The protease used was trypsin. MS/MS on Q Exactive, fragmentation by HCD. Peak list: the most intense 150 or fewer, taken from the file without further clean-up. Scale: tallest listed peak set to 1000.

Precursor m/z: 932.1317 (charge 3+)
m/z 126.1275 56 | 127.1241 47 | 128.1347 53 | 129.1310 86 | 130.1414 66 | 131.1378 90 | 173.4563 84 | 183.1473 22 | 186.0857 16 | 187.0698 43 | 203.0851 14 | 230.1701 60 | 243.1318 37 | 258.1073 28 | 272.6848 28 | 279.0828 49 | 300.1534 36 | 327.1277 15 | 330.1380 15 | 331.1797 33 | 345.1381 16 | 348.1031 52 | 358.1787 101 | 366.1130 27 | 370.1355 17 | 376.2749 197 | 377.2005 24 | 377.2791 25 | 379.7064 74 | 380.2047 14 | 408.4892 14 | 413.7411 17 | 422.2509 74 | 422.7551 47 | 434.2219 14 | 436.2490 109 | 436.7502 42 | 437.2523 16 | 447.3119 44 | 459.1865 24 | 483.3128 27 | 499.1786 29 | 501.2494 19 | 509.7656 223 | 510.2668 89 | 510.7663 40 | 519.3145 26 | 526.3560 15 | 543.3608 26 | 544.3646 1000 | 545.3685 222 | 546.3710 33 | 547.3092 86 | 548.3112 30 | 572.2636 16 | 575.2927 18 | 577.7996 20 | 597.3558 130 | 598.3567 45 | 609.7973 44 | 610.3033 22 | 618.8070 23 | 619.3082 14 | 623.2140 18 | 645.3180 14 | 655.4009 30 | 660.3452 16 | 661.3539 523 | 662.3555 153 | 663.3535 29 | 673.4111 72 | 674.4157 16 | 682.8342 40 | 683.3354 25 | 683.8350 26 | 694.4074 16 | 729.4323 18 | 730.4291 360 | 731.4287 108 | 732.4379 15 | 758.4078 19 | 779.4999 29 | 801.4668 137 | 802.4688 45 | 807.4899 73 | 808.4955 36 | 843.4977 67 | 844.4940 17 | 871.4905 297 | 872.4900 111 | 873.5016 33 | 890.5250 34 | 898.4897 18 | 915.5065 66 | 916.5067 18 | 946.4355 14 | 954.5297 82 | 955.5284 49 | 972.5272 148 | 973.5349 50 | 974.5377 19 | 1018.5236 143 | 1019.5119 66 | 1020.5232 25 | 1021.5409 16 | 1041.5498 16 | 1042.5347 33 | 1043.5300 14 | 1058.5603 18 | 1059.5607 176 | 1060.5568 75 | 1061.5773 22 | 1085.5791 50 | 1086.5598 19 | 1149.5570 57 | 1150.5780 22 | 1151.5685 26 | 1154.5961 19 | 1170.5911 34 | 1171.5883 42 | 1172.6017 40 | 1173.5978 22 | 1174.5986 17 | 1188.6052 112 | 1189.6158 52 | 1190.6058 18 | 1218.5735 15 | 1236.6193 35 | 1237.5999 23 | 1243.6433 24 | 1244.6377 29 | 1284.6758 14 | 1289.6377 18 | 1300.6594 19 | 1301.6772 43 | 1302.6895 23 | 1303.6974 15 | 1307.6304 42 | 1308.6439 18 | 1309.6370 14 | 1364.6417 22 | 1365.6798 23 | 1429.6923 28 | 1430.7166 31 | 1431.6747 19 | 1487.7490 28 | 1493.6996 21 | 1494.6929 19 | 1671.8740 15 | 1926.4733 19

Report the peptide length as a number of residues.
Peptide length = 23 residues.

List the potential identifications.
(tmt)-M(ox)GINPIM(ox)MSAGELESGNAGEPAK(tmt) (prob. 0.99)

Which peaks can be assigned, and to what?
376.2749,y1
447.3119,y2
544.3646,y3
272.6848,y3 2+
673.4111,y4
730.4291,y5
801.4668,y6
915.5065,y7
972.5272,y8
1059.5607,y9
1188.6052,y10
1301.6772,y11
1430.7166,y12
1487.7490,y13
377.2005,b1
434.2219,b2
547.3092,b3
661.3539,b4
758.4078,b5
871.4905,b6
1018.5236,b7
1149.5570,b8
1307.6304,b10
1364.6417,b11
1493.6996,b12
526.3560,y3-H2O
655.4009,y4-H2O
898.4897,y7-NH3
954.5297,y8-H2O
1041.5498,y9-H2O
1042.5347,y9-NH3
1170.5911,y10-H2O
1171.5883,y10-NH3
1284.6758,y11-NH3
483.3128,b3-CH4SO
597.3558,b4-CH4SO
694.4074,b5-CH4SO
807.4899,b6-CH4SO
1172.6017,b9-CH4SO
1218.5735,b9-H2O
1289.6377,b10-H2O
1300.6594,b11-CH4SO
1429.6923,b12-CH4SO
519.3145,a3
843.4977,a6
186.0857,internal-NA
187.0698,internal-GE
243.1318,internal-EL
258.1073,internal-AGE
279.0828,internal-M(ox)M
300.1534,internal-GEL
330.1380,internal-SGNA
345.1381,internal-SAGE
348.1031,internal-M(ox)MS-H2O
358.1787,internal-PIM(ox)
366.1130,internal-M(ox)MS
230.1701,cleaved tag
126.1275,reporter ion
127.1241,reporter ion
128.1347,reporter ion
129.1310,reporter ion
130.1414,reporter ion
131.1378,reporter ion
377.2791,y1 M+1
545.3685,y3 M+1
546.3710,y3 M+2
548.3112,b3 M+1
598.3567,b4-CH4SO M+1
662.3555,b4 M+1
663.3535,b4 M+2
674.4157,y4 M+1
731.4287,y5 M+1
732.4379,y5 M+2
802.4688,y6 M+1
808.4955,b6-CH4SO M+1
844.4940,a6 M+1
872.4900,b6 M+1
916.5067,y7 M+1
955.5284,y8-H2O M+1
973.5349,y8 M+1
974.5377,y8 M+2
1043.5300,y9-NH3 M+1
1060.5568,y9 M+1
1173.5978,b9-CH4SO M+1
1174.5986,b9-CH4SO M+2
1189.6158,y10 M+1
1302.6895,y11 M+1
1303.6974,y11 M+2
1308.6439,b10 M+1
1309.6370,b10 M+2
1494.6929,b12 M+1

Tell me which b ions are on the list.
b1, b2, b3, b4, b5, b6, b7, b8, b10, b11 and b12.

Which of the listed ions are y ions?
y1, y2, y3, y4, y5, y6, y7, y8, y9, y10, y11, y12 and y13.

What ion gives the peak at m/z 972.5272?
The ion at m/z 972.5272 is y8, corresponding to the last 8 residues (GNAGEPAK), charge 1+.

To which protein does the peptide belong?
Ribulose bisphosphate carboxylase/oxygenase activase, chloroplastic (RCA, P10896), residues 182 to 204; it is shared, with other genes numbering 1.